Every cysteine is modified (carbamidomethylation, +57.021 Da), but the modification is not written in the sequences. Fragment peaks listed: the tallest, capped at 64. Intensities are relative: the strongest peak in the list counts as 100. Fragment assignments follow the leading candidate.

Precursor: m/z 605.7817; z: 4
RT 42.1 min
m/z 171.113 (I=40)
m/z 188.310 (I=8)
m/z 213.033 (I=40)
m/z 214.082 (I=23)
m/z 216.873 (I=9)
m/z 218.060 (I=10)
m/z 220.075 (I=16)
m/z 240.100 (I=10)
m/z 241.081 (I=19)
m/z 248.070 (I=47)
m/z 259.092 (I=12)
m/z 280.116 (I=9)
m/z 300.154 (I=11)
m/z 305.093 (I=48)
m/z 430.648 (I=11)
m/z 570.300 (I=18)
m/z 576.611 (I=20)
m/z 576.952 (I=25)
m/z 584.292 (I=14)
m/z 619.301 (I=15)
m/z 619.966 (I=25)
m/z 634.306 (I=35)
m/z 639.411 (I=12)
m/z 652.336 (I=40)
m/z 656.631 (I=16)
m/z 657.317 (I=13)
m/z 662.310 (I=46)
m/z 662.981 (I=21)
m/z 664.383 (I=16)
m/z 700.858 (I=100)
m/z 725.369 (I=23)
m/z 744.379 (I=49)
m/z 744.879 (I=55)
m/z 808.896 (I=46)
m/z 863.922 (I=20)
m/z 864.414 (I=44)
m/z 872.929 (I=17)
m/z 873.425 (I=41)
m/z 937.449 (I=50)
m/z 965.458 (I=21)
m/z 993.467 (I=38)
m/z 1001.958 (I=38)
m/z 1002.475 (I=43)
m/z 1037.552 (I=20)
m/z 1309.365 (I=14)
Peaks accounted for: int GL (171.11), int CG (218.06), a2 (220.08), int EE-H2O (241.08), b2 (248.07), int EE (259.09), int GLE (300.15), b3 (305.09), y10++ (652.34), y11++ (700.86), y12++ (744.38), y12++ M+1 (744.88), y13++ (808.90), y14-H2O++ (863.92), y14-NH3++ (864.41), y14++ (872.93), y15++ (937.45), y16-NH3++ (993.47), y16++ (1001.96), y8 (1037.55)
Possible sequences:
  SCGLEEQESPHEVCFRQVTK, confident
Molecular formula: C100H158N30O36S2; Precursor mass error: +3.3 ppm; Backbone bonds with an ion: 10 of 19; Protein match: Zinc finger protein 30 homolog (ZFP30, Q9Y2G7); Order not fixed by the main ion series: S1-C2, H11-E12, V13-K20

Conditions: The sample analysed here came from Homo sapiens. Recorded for this sample: strain: U2OS; extract: His10-SUMO-2 conjugate purification (denaturing). Protein digestion was performed with trypsin. Peptide fragmentation: HCD.